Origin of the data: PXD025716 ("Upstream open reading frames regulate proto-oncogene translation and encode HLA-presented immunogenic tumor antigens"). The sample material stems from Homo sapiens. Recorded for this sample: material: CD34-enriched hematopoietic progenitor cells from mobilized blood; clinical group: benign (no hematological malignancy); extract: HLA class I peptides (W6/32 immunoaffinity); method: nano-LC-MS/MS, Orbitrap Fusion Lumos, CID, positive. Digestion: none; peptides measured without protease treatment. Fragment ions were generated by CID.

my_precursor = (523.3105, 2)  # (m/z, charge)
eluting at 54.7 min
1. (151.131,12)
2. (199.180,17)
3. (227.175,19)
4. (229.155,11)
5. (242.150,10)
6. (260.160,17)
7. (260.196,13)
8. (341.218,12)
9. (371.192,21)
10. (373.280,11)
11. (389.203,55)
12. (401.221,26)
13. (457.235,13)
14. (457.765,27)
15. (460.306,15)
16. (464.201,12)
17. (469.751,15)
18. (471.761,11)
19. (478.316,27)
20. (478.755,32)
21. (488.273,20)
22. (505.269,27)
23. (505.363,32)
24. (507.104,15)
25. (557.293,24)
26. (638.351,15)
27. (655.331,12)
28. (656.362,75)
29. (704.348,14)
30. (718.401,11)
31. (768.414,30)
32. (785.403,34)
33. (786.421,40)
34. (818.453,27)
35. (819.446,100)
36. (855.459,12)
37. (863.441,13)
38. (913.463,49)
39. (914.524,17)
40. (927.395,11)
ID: ILTESEIKL
How sure: 99%
Chemical formula: C47H84N10O16
Mass error: -0.2 ppm
Matched intensity: 34%
Cleavages seen: 5 of 8
Source protein: Translin-associated protein X (TSNAX, Q99598)
Position in protein: 86-94
Species: Homo sapiens
Matched peaks:
- 819.45: y7
- 786.42: b7
- 768.41: b7-H2O
- 457.77: b8++
- 401.22: y7-H2O++
- 227.18: b2
- 199.18: a2
- 914.52: b8
- 260.20: y2
- 655.33: b6-H2O
- 718.40: y6
- 373.28: y3
Likely co-fragmented peptide: VLQDTVEQL, charge 2, m/z 522.78; its peaks: y2 260.16, b3 341.22, y3 389.20, y4 488.27, b5 557.29, b6 656.36, y6 704.35, b7 785.40, b8 913.46